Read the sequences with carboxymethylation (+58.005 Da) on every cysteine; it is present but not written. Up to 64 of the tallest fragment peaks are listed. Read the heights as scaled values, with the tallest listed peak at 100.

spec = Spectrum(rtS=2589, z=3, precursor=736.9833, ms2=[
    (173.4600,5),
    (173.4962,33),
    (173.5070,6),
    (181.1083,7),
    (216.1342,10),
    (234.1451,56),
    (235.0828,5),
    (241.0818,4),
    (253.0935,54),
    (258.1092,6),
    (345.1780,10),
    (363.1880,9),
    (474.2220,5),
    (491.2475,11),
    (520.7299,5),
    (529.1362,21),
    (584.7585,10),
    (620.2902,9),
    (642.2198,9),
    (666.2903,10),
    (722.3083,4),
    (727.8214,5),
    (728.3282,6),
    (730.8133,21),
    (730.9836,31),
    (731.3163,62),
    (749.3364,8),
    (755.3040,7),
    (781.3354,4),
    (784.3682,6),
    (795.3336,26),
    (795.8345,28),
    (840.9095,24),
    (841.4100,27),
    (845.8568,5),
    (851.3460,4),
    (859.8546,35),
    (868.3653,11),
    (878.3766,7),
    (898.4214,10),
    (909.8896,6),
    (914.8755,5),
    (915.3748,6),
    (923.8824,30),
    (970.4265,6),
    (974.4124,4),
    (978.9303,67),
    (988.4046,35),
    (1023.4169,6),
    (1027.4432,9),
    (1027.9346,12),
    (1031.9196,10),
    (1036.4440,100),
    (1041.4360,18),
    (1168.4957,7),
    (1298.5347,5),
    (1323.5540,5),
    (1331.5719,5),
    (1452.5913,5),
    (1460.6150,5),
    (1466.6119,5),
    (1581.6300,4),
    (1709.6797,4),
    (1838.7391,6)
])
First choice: HDCDLLREQYEEEQESK
Certainty: very strong
Alternative assignments: nothing close
Monoisotopic mass: 2207.9277 Da
Intensity explained: 87%
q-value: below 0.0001
Measured neutral mass: 2207.928 Da
Identified fragments:
216.1342	y2-H2O
234.1451	y2
235.0828	b2-H2O
253.0935	b2
258.1092	int. EQ
345.1780	y3-H2O
363.1880	y3
474.2220	y4-NH3
491.2475	y4
520.7299	b8++
529.1362	b4
584.7585	b9++
620.2902	y5
642.2198	b5
666.2903	b10++
727.8214	y11++
728.3282	y11++ isotope
730.8133	b11++
730.9836	p-H2O+++
731.3163	p-NH3+++
749.3364	y6
755.3040	b6
784.3682	y12++
795.3336	b12++
795.8345	b12++ isotope
840.9095	y13++
841.4100	y13++ isotope
851.3460	b13-NH3++
859.8546	b13++
878.3766	y7
898.4214	y14++
914.8755	b14-H2O++
915.3748	b14-NH3++
923.8824	b14++
970.4265	y15-NH3++
978.9303	y15++
988.4046	b15++
1023.4169	b8-NH3
1027.4432	y16-H2O++
1027.9346	y16-NH3++
1031.9196	b16++
1036.4440	y16++
1041.4360	y8
1298.5347	y10
1331.5719	b10
1460.6150	b11

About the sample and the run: In terms of species, the sample is from Sus scrofa. Experimental condition: material: vocal fold; treatment: native (not decellularized). The digesting enzyme was trypsin. Recorded on Orbitrap Fusion.